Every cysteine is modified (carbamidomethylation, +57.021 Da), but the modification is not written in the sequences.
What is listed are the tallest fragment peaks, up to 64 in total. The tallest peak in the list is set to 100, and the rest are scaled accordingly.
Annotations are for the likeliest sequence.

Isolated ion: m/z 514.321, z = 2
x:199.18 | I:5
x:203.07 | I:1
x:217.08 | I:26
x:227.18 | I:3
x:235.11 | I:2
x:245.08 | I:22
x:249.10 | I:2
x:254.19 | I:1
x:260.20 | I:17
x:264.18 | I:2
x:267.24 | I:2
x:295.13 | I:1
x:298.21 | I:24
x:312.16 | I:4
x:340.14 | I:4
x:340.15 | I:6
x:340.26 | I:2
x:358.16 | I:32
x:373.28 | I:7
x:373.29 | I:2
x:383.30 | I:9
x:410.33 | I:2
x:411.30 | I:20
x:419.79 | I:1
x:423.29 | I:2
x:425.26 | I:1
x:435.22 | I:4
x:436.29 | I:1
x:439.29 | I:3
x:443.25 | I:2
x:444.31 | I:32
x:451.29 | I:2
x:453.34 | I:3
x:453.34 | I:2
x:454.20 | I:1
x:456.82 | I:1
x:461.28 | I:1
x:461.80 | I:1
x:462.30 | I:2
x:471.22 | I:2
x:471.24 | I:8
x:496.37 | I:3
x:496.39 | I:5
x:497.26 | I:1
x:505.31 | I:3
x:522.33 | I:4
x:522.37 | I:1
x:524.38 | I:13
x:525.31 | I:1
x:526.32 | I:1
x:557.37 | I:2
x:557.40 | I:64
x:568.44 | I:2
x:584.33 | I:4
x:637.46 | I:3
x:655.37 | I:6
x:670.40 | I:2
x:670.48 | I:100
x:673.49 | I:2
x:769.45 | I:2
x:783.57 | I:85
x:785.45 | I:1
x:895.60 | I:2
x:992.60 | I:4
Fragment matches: y2 260.20; y3 373.28; y4 444.31; y5 557.40; y6 670.48; y7 783.57; b2 245.08; b3 358.16; b4 471.24; b5 584.33; b6 655.37; y8-NH3 895.60; b3-H2O 340.15; a2 217.08; a4 443.25; precursor-H2O++ 505.31; LLA internal 298.21; LLL internal 340.26; LLLA internal 411.30
Putative peptide: DELLLALLK (confidence 0.99)
PTMs: none
Intensity explained: 80%
Backbone bonds with an ion: 6 of 8
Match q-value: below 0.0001
Protein match: DEAD/DEAH box helicase domain protein (Amuc_2025, B2UP64)
Protein positions: 226-234
Observed mass: 1026.627 Da

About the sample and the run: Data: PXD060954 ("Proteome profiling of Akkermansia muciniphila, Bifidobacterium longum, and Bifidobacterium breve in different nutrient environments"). Source organism: Akkermansia muciniphila ATCC BAA-835. Sample details: strain: ATCC BAA-835; treatment: monoculture; medium: BHI base medium; material: cell pellet; time: 24 h. Cleaved with trypsin. Acquisition was done on timsTOF Pro.